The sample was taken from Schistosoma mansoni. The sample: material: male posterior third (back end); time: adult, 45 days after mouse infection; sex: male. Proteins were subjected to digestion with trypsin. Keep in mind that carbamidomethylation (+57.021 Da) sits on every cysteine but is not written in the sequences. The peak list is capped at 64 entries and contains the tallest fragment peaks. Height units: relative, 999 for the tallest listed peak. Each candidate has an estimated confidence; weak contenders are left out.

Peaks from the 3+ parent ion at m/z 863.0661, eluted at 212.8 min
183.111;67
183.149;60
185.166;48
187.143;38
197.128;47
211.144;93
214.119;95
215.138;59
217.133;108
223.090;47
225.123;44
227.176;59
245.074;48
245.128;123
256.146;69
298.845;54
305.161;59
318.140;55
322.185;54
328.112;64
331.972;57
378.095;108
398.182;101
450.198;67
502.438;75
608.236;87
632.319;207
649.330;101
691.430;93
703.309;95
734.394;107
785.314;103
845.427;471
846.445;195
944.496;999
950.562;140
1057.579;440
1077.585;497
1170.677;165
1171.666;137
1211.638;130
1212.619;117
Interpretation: FFM[Oxidation]DDIPDDTGM[Oxidation]ILVNVFYFR
P(correct): 0.90
Lower-ranked matches: -
Modifications: oxidation on M3 and oxidation on M12
Intensity explained: 50%
Backbone bonds with an ion: 6 of 20
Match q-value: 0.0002
Observed mass: 2586.176 Da
Assigned peaks:
183.111;67 none
183.149;60 IP-CO internal
185.166;48 none
187.143;38 none
197.128;47 none
211.144;93 IP internal
214.119;95 VN internal
215.138;59 none
217.133;108 none
223.090;47 none
225.123;44 none
227.176;59 IL internal
245.074;48 none
245.128;123 none
256.146;69 none
298.845;54 none
305.161;59 y2-NH3
318.140;55 none
322.185;54 y2
328.112;64 PDD internal
331.972;57 none
378.095;108 M[Oxidation]DD internal
398.182;101 none
450.198;67 none
502.438;75 none
608.236;87 b5-CH4SO
632.319;207 y4
649.330;101 none
691.430;93 none
703.309;95 none
734.394;107 none
785.314;103 b6
845.427;471 y6
846.445;195 none
944.496;999 y7
950.562;140 none
1057.579;440 y8
1077.585;497 none
1170.677;165 none
1171.666;137 none
1211.638;130 none
1212.619;117 none